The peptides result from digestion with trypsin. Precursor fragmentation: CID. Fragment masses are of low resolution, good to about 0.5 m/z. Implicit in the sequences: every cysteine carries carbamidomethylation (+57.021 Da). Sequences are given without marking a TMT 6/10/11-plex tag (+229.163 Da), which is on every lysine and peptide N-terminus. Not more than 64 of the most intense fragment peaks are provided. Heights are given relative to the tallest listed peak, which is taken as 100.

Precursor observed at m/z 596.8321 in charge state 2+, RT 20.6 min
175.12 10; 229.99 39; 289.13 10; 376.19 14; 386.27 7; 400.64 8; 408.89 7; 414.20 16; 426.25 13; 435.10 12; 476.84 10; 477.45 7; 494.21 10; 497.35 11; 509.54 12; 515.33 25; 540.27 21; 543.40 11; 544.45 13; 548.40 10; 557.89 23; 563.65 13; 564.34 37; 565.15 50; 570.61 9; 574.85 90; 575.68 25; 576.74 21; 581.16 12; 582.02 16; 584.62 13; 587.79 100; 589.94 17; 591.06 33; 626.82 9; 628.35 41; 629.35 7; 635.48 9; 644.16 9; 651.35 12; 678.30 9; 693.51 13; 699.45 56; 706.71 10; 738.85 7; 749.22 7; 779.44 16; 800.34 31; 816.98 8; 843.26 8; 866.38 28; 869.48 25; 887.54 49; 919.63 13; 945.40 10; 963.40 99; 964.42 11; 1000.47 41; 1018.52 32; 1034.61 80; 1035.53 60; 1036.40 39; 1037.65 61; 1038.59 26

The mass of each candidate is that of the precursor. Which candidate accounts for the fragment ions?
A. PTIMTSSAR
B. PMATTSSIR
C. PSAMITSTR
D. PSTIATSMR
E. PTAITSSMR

PSTIATSMR, option D. Matches among the b and y ions: 3 for A, 4 for B, 6 for C, 13 for D and 6 for E.

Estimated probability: 0.99
Explained peaks: 175.12: y1 | 289.13: y2-NH3 | 376.19: y3-NH3 | 386.27: a2 | 414.20: b2 | 494.21: y4 | 497.35: b3-H2O | 515.33: b3 | 565.15: y5 | 587.79: p-H2O++ | 628.35: b4 | 629.35: b4 isotope | 678.30: y6 | 699.45: b5 | 779.44: y7 | 800.34: b6 | 866.38: y8 | 869.48: b7-H2O | 887.54: b7 | 1000.47: b8-H2O | 1018.52: b8